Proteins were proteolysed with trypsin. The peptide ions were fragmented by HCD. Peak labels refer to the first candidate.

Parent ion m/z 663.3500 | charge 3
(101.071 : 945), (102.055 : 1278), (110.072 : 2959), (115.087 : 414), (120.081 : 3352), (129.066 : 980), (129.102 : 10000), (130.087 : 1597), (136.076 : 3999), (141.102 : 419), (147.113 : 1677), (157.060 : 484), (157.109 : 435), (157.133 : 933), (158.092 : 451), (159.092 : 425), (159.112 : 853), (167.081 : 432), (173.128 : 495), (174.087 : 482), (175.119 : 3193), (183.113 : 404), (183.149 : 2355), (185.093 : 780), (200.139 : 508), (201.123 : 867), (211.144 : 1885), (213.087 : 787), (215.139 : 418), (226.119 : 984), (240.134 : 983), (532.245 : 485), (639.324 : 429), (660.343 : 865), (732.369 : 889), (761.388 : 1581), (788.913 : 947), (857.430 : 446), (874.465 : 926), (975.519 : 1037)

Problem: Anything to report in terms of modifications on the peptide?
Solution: None to report.

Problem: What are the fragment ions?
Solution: 175.119 = y1 +R, 532.245 = y4 +ENN, 660.343 = y5 +K, 761.388 = y6 +T, 874.465 = y7 +I, 975.519 = y8 +T, 639.324 = y11²⁺ +SSQ, 732.369 = y13²⁺ +SV, 788.913 = y14²⁺ +L, 157.109 = y1-H2O, 158.092 = y1-NH3, 174.087 = a2, 101.071 = immonium Q, 102.055 = immonium E

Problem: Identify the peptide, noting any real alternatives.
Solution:
- NSPLLSVSSQTITKENNR | high, 99%